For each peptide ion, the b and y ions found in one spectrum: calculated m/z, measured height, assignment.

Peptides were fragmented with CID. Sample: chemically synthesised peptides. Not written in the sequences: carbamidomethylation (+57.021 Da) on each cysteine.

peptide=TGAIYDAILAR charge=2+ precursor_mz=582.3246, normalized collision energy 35
<peaks>
175.12[10] y(1)
230.11[230] b(3)
246.16[90] y(2)
343.20[210] b(4)
359.24[180] y(3)
467.77[30] y(8)++
472.32[110] y(4)
503.29[50] y(9)++
506.26[120] b(5)
543.36[110] y(5)
621.29[60] b(6)
658.39[340] y(6)
692.33[50] b(7)
805.41[120] b(8)
821.45[999] y(7)
918.49[100] b(9)
934.54[220] y(8)
989.53[40] b(10)
1005.57[50] y(9)
</peaks>

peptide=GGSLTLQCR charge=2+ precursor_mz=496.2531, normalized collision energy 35
<peaks>
175.12[41] y(1)
202.08[61] b(3)
288.65[20] y(4)++
315.17[143] b(4)
335.15[387] y(2)
395.72[163] y(6)++
416.21[204] b(5)
439.23[204] y(7)++
463.21[795] y(3)
467.74[20] y(8)++
529.30[204] b(6)
576.29[693] y(4)
657.36[163] b(7)
677.34[999] y(5)
790.42[61] y(6)
817.39[61] b(8)
</peaks>

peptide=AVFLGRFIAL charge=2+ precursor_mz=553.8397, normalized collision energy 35
<peaks>
171.11[20] b(2)
203.14[260] y(2)
316.22[20] y(3)
318.18[170] b(3)
395.25[10] y(7)++
396.23[10] b(7)++
431.27[170] b(4)
452.77[200] b(8)++
463.29[90] y(4)
468.79[669] y(8)++
488.29[999] b(5)
518.32[30] y(9)++
619.39[40] y(5)
644.39[50] b(6)
676.41[659] y(6)
789.50[140] y(7)
791.46[90] b(7)
904.54[889] b(8)
936.57[190] y(8)
975.58[230] b(9)
</peaks>

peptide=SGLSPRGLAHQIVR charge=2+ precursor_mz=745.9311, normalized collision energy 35
<peaks>
258.14[86] b(3)
274.19[86] y(2)
345.18[86] b(4)
384.72[400] b(8)++
387.27[114] y(3)
420.24[29] b(9)++
447.27[29] y(8)++
488.77[257] b(10)++
515.33[171] y(4)
525.32[57] y(9)++
552.80[999] b(11)++
573.85[542] y(10)++
598.33[257] b(6)
609.34[970] b(12)++
617.36[228] y(11)++
652.39[485] y(5)
655.35[114] b(7)
658.88[485] b(13)++
673.90[86] y(12)++
702.42[285] y(13)++
723.43[714] y(6)
768.44[171] b(8)
836.51[143] y(7)
839.47[314] b(9)
893.53[913] y(8)
976.53[485] b(10)
1104.59[257] b(11)
1217.67[200] b(12)
1316.74[657] b(13)
</peaks>

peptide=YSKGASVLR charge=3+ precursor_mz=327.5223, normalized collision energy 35
<peaks>
144.61[20] y(2)++
175.12[70] y(1)
194.14[70] y(3)++
237.66[80] y(4)++
251.10[60] b(2)
254.13[60] b(5)++
288.20[859] y(2)
297.65[90] b(6)++
301.68[20] y(6)++
347.18[40] b(7)++
365.73[210] y(7)++
379.20[20] b(3)
387.27[220] y(3)
403.72[20] b(8)++
409.25[999] y(8)++
474.30[90] y(4)
507.26[80] b(5)
594.29[90] b(6)
602.36[70] y(6)
</peaks>

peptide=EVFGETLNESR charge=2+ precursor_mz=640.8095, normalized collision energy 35
<peaks>
229.12[70] b(2)
262.15[140] y(2)
376.19[30] b(3)
391.19[140] y(3)
433.21[20] b(4)
453.22[20] y(8)++
505.24[470] y(4)
526.75[999] y(9)++
562.25[130] b(5)
576.29[20] y(10)++
618.32[360] y(5)
663.30[50] b(6)
719.37[769] y(6)
776.38[80] b(7)
848.41[120] y(7)
890.43[30] b(8)
905.43[400] y(8)
1019.47[70] b(9)
1052.50[330] y(9)
1106.50[30] b(10)
</peaks>

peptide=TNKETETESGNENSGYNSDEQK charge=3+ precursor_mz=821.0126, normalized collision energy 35
<peaks>
275.17[61] y(2)
344.19[45] b(3)
404.21[106] y(3)
467.21[61] b(8)++
473.24[136] b(4)
514.22[76] y(9)++
519.24[318] y(4)
571.24[121] y(10)++
574.28[182] b(5)
596.26[91] b(11)++
606.27[469] y(5)
635.76[76] y(11)++
660.78[394] b(12)++
692.78[106] y(12)++
703.33[530] b(6)
717.80[636] b(13)++
720.32[999] y(6)
721.29[696] y(13)++
761.32[560] b(14)++
764.81[833] y(14)++
789.83[257] b(15)++
804.37[515] b(7)
871.36[394] b(16)++
879.86[515] y(16)++
883.38[318] y(7)
928.38[166] b(17)++
933.42[484] b(8)
940.40[954] y(8)
944.38[151] y(17)++
971.90[197] b(18)++
994.90[182] y(18)++
1020.45[333] b(9)
1027.43[620] y(9)
1029.41[257] b(19)++
1059.42[106] y(19)++
1077.47[76] b(10)
1093.93[151] b(20)++
1123.47[242] y(20)++
1141.48[666] y(10)
1157.96[363] b(21)++
1191.51[121] b(11)
1270.52[106] y(11)
1320.56[151] b(12)
1384.56[45] y(12)
1434.60[30] b(13)
1528.61[30] y(14)
</peaks>

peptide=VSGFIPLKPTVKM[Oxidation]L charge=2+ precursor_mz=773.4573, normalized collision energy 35
<peaks>
279.14[50] y(2)
391.20[60] b(4)
407.23[40] y(3)
504.28[140] b(5)
521.82[70] y(9)++
578.36[60] y(10)++
601.33[10] b(6)
634.39[30] b(12)++
680.41[50] y(12)++
704.40[160] y(6)
707.91[80] b(13)++
714.42[30] b(7)
723.92[40] y(13)++
832.50[50] y(7)
842.51[30] b(8)
945.58[20] y(8)
1040.61[10] b(10)
1042.63[999] y(9)
1139.68[120] b(11)
1155.72[60] y(10)
1267.78[220] b(12)
</peaks>

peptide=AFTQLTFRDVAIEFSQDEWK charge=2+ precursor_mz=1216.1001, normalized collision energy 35
<peaks>
462.23[70] y(3)
561.30[10] b(5)
577.26[50] y(4)
590.31[40] b(10)++
676.33[20] y(11)++
705.32[50] y(5)
733.84[30] y(12)++
746.89[20] b(13)++
792.35[160] y(6)
809.42[20] b(7)
811.89[20] y(13)++
820.43[50] b(14)++
863.94[20] b(15)++
885.43[40] y(14)++
927.97[80] b(16)++
935.95[40] y(15)++
939.42[340] y(7)
965.52[80] b(8)
985.49[20] b(17)++
992.49[30] y(16)++
1050.01[150] b(18)++
1056.52[90] y(17)++
1068.46[440] y(8)
1080.55[999] b(9)
1107.05[70] y(18)++
1143.05[130] b(19)++
1179.62[569] b(10)
1180.58[140] y(19)++
1181.55[200] y(9)
1250.65[260] b(11)
1252.58[170] y(10)
1351.65[170] y(11)
1363.74[709] b(12)
1466.68[70] y(12)
1492.78[500] b(13)
1622.78[70] y(13)
1639.85[300] b(14)
1726.88[50] b(15)
1769.85[40] y(14)
1854.94[150] b(16)
1870.90[30] y(15)
1969.97[240] b(17)
</peaks>